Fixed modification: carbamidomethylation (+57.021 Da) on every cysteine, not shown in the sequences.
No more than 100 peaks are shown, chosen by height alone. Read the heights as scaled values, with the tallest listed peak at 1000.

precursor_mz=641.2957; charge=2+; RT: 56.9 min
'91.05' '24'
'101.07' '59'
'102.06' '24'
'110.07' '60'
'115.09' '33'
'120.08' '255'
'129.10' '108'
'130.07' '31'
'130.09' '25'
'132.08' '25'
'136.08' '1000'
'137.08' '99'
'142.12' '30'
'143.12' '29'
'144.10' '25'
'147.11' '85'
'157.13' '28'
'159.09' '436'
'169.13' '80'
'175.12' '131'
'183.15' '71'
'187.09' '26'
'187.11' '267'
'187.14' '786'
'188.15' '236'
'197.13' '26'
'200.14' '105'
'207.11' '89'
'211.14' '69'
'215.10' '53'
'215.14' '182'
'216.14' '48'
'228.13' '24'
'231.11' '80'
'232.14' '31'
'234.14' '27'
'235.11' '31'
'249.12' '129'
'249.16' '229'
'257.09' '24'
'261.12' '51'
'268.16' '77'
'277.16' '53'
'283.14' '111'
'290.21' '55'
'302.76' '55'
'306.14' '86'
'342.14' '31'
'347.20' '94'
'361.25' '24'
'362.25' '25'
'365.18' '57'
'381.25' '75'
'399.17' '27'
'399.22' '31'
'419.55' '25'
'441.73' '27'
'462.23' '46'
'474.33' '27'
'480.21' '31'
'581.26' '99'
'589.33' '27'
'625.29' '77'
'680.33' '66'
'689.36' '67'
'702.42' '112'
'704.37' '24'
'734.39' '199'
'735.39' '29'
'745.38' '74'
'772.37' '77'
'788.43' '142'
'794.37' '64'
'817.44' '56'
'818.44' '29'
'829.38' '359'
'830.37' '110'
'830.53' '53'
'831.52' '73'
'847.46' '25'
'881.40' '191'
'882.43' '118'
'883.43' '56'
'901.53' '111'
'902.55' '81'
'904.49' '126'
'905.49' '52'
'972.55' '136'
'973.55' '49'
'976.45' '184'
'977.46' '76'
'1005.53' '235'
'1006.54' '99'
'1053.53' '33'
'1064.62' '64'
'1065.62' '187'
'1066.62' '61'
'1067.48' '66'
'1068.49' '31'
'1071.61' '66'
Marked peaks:
y1: 147.11
y2: 234.14
y3: 365.18
y4: 480.21
y5: 581.26
y6: 680.33
y7: 794.37
y8: 881.40
y9: 1067.48
b2: 215.10
y1-H2O: 129.10
y1-NH3: 130.09
a2: 187.11
immonium W: 159.09
y9 iso1: 1068.49
ID: DVWSNVTDMSK
Assignment confidence: 0.99
Molecular formula: C54H84N14O20S; Calculated monoisotopic mass: 1280.5707 Da; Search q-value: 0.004; Protein: Peroxisomal multifunctional enzyme type 2 (Mfe2, Q9VXJ0); Protein positions: 275-285; Precursor neutral mass: 1280.577 Da
Another precursor seems to contribute: AAYFGFYDTAR (2+, m/z 641.30): y1 175.12, b3 306.14, y3 347.20, y5 625.29, y6 772.37, y7 829.38, y8 976.45

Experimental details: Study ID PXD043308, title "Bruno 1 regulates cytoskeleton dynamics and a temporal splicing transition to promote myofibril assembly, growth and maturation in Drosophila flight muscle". organism=Drosophila melanogaster. Conditions of this sample: material: flight muscle. For digestion, trypsin was used. Instrument: Q Exactive HF (fragmentation by HCD).